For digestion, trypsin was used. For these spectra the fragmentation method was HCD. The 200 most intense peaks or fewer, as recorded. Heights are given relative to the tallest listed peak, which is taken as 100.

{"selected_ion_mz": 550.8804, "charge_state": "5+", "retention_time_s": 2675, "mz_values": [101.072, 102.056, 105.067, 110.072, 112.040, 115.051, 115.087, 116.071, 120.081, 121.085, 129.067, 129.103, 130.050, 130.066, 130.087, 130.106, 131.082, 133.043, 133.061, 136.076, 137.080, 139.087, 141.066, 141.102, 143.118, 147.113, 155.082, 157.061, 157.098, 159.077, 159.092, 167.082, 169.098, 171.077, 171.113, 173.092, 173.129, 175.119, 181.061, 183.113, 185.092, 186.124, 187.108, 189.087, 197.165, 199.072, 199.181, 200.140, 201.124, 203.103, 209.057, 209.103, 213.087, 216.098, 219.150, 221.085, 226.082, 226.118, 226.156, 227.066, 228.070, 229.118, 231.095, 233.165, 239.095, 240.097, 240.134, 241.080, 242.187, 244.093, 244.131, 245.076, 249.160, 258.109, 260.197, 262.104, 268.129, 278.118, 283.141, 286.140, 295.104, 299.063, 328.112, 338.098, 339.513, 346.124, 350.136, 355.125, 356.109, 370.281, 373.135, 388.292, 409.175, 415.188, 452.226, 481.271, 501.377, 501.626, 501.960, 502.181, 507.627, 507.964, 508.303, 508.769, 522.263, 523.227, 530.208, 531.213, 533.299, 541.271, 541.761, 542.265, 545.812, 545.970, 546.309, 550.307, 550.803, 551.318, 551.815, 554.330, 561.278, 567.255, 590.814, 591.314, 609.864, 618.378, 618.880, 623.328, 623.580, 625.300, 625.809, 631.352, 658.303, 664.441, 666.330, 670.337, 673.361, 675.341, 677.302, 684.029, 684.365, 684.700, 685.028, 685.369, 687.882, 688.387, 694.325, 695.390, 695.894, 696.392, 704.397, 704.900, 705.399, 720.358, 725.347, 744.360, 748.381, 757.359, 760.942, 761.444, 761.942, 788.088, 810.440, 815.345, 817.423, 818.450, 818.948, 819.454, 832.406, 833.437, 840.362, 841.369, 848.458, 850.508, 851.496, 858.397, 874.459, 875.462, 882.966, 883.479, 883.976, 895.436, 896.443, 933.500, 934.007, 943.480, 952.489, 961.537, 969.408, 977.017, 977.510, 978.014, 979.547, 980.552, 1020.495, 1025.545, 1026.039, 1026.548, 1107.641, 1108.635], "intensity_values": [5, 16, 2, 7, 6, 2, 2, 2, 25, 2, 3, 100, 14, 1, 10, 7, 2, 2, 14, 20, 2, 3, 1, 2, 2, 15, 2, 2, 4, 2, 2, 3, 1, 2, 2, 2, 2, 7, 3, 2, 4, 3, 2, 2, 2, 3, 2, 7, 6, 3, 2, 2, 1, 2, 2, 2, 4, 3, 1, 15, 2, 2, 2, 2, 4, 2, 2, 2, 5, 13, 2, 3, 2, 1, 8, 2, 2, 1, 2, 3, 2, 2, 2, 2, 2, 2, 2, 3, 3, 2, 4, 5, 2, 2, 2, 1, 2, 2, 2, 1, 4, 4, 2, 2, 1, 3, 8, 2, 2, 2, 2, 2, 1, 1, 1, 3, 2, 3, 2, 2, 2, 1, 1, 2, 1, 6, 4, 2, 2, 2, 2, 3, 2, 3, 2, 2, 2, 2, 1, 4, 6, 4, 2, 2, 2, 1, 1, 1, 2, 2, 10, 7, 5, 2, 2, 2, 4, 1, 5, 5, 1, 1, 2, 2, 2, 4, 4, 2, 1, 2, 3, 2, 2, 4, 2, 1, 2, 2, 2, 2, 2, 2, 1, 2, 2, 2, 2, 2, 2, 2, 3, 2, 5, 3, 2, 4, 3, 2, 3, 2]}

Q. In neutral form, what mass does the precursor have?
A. 2749.366 Da, from (m/z − 1.00728) × 5.

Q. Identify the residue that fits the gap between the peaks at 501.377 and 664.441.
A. Gap: 163.064 | Match: tyrosine (Y) | Residue mass: 163.063

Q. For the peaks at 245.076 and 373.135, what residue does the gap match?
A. The residue matching the gap of 128.059 is glutamine (Q), residue mass 128.059.

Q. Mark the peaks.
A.
101.072 imm Q
102.056 a1
129.103 y1-H2O
130.050 b1
130.087 y1-NH3
136.076 imm Y
137.080 imm Y M+1
147.113 y1
227.066 b2-H2O
228.070 b2-H2O M+1
242.187 y2-H2O
245.076 b2
260.197 y2
268.129 internal PST-H2O
286.140 internal PST
328.112 internal TED-H2O
346.124 internal TED
350.136 internal GEY
355.125 b3-H2O
356.109 b3-NH3
370.281 y3-H2O
373.135 b3
388.292 y3
481.271 y8-H2O++
501.377 y4
502.181 b4
507.627 y13+++
507.964 y13+++ M+1
508.303 y13+++ M+2
530.208 internal PSTED
531.213 internal PSTED M+1
545.812 y9-NH3++
545.970 y14+++
546.309 y14+++ M+1
554.330 y9++
609.864 y10-NH3++
618.378 y10++
618.880 y10++ M+1
664.441 y5
684.029 y18+++
684.365 y18+++ M+1
684.700 y18+++ M+2
695.390 y12-H2O++
695.894 y12-NH3++
696.392 y12-NH3++ M+1
704.397 y12++
704.900 y12++ M+1
705.399 y12++ M+2
760.942 y13++
761.444 y13++ M+1
761.942 y13++ M+2
818.450 y14++
818.948 y14++ M+1
819.454 y14++ M+2
850.508 y7
874.459 y23+++
882.966 y15++
933.500 y16++
934.007 y16++ M+1
961.537 y8-H2O
969.408 b9-NH3
977.017 y17++
977.510 y17++ M+1
978.014 y17++ M+2
979.547 y8
980.552 y8 M+1
1025.545 y18++
1026.039 y18++ M+1
1026.548 y18++ M+2
1107.641 y9
1108.635 y9 M+1

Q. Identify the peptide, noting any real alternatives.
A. [Acetyl]-SDQEAKPSTEDLGDKKEGEYIKLK (0.99)

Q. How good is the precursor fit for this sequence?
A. Calculation gives m/z 550.8804, hence an error of -0.1 ppm.

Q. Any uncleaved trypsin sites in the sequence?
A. Missed after K15, K16 and K22; count 3.